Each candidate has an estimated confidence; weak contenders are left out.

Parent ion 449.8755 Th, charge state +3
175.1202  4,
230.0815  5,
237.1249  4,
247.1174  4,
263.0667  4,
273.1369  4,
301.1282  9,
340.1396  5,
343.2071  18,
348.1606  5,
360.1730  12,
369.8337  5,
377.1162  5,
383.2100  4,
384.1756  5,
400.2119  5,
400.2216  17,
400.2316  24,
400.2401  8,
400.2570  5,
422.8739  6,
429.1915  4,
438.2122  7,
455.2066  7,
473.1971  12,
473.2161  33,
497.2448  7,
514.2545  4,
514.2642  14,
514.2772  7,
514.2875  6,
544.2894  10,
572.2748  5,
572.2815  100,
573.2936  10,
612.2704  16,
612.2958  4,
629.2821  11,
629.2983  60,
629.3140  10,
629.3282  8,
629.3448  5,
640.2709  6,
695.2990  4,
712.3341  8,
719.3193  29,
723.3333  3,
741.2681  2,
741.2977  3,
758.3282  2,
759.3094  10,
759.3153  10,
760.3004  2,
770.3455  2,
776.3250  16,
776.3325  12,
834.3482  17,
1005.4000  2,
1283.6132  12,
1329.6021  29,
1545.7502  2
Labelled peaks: 175.1202 is y1+, 273.1369 is a2+, 301.1282 is b2+, 343.2071 is y3+, 377.1162 is int(M[Oxidation]DN), 383.2100 is y4-NH3+, 400.2316 is y4+, 438.2122 is y8++, 455.2066 is b4-H2O+, 473.2161 is b4+, 497.2448 is y5-NH3+, 514.2772 is y5+, 544.2894 is a5+, 572.2815 is b5+, 612.2704 is y6-NH3+, 629.2983 is y6+, 712.3341 is y7-CH4SO+, 719.3193 is b6+, 758.3282 is y7-H2O+, 759.3094 is y7-NH3+, 770.3455 is b7-CH4SO+, 776.3325 is y7+, 834.3482 is b7+, 1005.4000 is b9+
Peptide call: HYTAVM[Oxidation]DNGPAR
Confidence in the match: firm
Mods: oxidation on M6; Molecular formula: C56H86N18O19S; Precursor error: +0.7 ppm; Intensity explained: 60%; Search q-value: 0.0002; Precursor neutral mass: 1346.605 Da

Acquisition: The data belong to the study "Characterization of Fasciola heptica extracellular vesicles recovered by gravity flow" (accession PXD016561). The sample is from Fasciola hepatica. The sample: material: extracellular vesicles from excretory-secretory products; time: adult stage, 5 h culture; extract: gravity flow dialysis isolation. For digestion, trypsin was used.